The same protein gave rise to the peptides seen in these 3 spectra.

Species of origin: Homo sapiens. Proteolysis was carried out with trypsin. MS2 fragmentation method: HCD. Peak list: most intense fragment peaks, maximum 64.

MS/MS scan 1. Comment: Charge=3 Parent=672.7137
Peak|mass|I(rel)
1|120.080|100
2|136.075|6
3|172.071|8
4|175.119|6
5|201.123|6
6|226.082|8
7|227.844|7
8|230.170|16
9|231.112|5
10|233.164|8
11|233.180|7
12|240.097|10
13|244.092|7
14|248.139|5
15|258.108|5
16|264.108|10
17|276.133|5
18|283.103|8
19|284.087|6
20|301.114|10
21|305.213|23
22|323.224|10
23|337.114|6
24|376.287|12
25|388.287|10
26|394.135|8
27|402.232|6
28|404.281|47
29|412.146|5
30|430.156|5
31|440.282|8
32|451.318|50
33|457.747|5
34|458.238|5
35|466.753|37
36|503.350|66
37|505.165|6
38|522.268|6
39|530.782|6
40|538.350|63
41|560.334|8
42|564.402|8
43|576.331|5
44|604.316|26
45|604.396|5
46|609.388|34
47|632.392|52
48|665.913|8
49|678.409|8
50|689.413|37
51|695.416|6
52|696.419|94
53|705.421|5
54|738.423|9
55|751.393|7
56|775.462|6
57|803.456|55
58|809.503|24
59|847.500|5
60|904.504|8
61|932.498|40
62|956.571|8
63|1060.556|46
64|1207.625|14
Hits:
#1 [TMTpro]-VVEGNEQFISASK[TMTpro] (confidence 0.99)
Matched peaks: 451.32: y1 | 538.35: y2 | 609.39: y3 | 696.42: y4 | 809.50: y5 | 956.57: y6 | 404.28: b1 | 503.35: b2 | 632.39: b3 | 689.41: b4 | 803.46: b5 | 932.50: b6 | 1060.56: b7 | 1207.63: b8 | 678.41: y4-18 | 376.29: a1 | 604.40: a3 | 775.46: a5 | 904.50: a6 | 172.07: internal GN | 201.12: internal IS | 226.08: internal NE-18 | 240.10: internal EQ-18 | 244.09: internal NE | 248.14: internal QF-28 | 258.11: internal EQ | 276.13: internal QF | 283.10: internal EGN-18 | 301.11: internal EGN | 430.16: internal EGNE | 120.08: imm(F) | 305.21: cleaved tag

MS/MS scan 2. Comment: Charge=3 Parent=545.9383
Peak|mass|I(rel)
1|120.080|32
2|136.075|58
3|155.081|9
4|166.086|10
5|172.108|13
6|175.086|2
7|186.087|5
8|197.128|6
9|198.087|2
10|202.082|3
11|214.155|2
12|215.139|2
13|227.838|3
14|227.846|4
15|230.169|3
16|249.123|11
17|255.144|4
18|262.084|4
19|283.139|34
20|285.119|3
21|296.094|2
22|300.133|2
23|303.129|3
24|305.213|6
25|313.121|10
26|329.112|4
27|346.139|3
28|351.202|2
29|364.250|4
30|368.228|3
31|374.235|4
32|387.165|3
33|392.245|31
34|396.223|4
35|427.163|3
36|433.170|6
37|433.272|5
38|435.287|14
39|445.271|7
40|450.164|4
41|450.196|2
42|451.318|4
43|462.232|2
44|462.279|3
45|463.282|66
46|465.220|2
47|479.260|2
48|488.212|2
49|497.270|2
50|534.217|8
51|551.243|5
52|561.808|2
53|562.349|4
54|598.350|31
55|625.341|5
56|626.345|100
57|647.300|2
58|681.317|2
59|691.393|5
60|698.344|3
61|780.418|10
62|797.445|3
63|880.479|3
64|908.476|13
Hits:
#1 [TMTpro]-SAYPGQITSNM[Oxidation]F (confidence 0.99)
Matched peaks: 166.09: y1 | 313.12: y2 | 427.16: y3 | 392.25: b1 | 463.28: b2 | 626.35: b3 | 780.42: b5 | 908.48: b6 | 249.12: y2-64 | 450.20: y4-64 | 551.24: y5-64 | 445.27: b2-18 | 364.25: a1 | 435.29: a2 | 598.35: a3 | 880.48: a6 | 155.08: internal PG | 186.09: internal GQ | 197.13: internal IT-18 | 202.08: internal SN | 215.14: internal IT | 262.08: internal NM[Oxidation] | 283.14: internal PGQ | 285.12: internal TSN-18 | 303.13: internal TSN | 396.22: internal PGQI | 450.16: internal TSNM[Oxidation] | 497.27: internal PGQIT | 120.08: imm(F) | 136.08: imm(Y) | 305.21: cleaved tag

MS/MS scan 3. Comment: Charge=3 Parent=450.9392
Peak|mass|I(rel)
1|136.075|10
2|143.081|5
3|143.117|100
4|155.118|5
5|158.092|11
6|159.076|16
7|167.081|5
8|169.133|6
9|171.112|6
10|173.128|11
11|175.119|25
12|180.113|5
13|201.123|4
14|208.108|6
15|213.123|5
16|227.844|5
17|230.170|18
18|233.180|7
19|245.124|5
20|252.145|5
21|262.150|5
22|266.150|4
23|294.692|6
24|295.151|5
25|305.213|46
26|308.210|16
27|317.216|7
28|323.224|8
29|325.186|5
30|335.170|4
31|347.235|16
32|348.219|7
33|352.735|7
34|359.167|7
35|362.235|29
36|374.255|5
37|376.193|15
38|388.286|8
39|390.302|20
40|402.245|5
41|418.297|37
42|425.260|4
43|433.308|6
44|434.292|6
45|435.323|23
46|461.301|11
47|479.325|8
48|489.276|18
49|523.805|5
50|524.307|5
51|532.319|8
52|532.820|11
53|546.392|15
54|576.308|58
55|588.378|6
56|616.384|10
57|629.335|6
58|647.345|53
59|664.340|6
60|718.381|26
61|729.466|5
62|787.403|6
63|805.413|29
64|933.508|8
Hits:
#1 LK[TMTpro]SAASLNSR (confidence 0.99)
Matched peaks: 175.12: y1 | 262.15: y2 | 376.19: y3 | 489.28: y4 | 576.31: y5 | 647.35: y6 | 718.38: y7 | 805.41: y8 | 546.39: b2 | 317.22: b3^2 | 352.74: b4^2 | 158.09: y1-17 | 245.12: y2-17 | 359.17: y3-17 | 629.34: y6-18 | 787.40: y8-18 | 308.21: b3-18^2 | 305.21: cleaved tag

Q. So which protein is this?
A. Serine protease 1 (PRSS1, P00760, Bos taurus).

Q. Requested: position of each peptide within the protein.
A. VVEGNEQFISASK (80-92), LKSAASLNSR (113-122), SAYPGQITSNMF (173-184).

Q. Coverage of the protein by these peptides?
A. The peptides cover 35 of the 246 residues, i.e. 14%.